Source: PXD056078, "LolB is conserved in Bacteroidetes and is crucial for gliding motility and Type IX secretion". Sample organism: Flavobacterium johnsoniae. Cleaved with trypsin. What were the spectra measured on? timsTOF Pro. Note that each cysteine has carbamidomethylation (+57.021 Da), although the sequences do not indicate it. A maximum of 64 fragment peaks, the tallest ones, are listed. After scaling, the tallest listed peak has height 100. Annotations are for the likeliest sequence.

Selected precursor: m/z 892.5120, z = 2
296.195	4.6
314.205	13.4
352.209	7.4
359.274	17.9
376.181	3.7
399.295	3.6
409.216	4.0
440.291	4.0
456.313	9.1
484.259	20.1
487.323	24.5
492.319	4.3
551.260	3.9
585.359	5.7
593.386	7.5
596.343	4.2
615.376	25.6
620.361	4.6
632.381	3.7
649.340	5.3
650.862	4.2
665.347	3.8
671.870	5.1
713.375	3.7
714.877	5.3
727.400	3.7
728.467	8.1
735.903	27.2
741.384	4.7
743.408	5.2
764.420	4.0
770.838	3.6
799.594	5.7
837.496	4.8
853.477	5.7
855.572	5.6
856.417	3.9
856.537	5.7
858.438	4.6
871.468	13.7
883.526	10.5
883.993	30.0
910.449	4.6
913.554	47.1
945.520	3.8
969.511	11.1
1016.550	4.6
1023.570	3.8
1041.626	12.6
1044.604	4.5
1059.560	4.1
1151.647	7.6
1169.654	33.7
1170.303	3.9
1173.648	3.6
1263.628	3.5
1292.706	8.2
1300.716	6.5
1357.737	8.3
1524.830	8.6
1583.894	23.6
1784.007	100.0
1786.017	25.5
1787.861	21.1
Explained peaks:
1784.007,parent
913.554,y8
1169.654,b11
883.993,parent-NH3^2
735.903,y13^2
615.376,y5
487.323,y4
1583.894,y14
871.468,b8
314.205,b3
1524.830,b14
1357.737,y12
728.467,y6
1151.647,b11-H2O
1300.716,y11
856.537,y7
853.477,b8-H2O
743.408,b7
296.195,b3-H2O
650.862,y11^2
727.400,y13-NH3^2
Rank 1: LSLLGMQQGQIQQVLK (secure)
Chemical formula: C78H138N22O23S
Precursor mass error: +3.8 ppm
Share of listed intensity explained: 58%
Cleavages seen: 11 of 15
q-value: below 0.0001
Source protein: Hypothetical lipoprotein (Fjoh_3071, A5FFD2)
Protein's organism: Flavobacterium johnsoniae
Residues whose order the peaks leave open: L1-S2, M6-Q7, Q13-V14, L15-K16